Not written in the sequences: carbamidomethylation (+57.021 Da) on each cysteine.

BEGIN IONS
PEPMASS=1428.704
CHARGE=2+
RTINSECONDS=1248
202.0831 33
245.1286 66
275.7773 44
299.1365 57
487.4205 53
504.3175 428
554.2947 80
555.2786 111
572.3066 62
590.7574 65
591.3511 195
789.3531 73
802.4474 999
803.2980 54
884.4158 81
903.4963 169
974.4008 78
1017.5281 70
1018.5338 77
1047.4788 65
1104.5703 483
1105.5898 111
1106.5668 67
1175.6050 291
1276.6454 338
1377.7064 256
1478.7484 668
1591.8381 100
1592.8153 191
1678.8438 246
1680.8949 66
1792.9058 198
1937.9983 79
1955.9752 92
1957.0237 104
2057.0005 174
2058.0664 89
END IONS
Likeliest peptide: GSLSNLNNTYNSITTTASNTPNSPFLK
Match confidence: almost certain
Formula: C122H194N34O45
Calculated mass: 2855.3937 Da
Cleavages seen: 16 of 26
Precursor neutral mass: 2855.393 Da
Ions assigned:
202.08	internal-SN
245.13	internal-PF
299.14	internal-PNS
504.32	y4
554.29	b6-H2O
555.28	b6-NH3
572.31	b6
591.35	y5
802.45	y7
884.42	b9-NH3
903.50	y8
1017.53	y9
1018.53	y9 M+1
1047.48	b10-NH3
1104.57	y10
1175.61	y11
1276.65	y12
1377.71	y13
1478.75	y14
1591.84	y15
1678.84	y16
1792.91	y17
1955.98	y18
2057.00	y19

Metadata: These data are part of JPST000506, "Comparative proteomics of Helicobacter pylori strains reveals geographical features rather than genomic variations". Conditions of this sample: organism: Helicobacter pylori. The sample was digested using trypsin.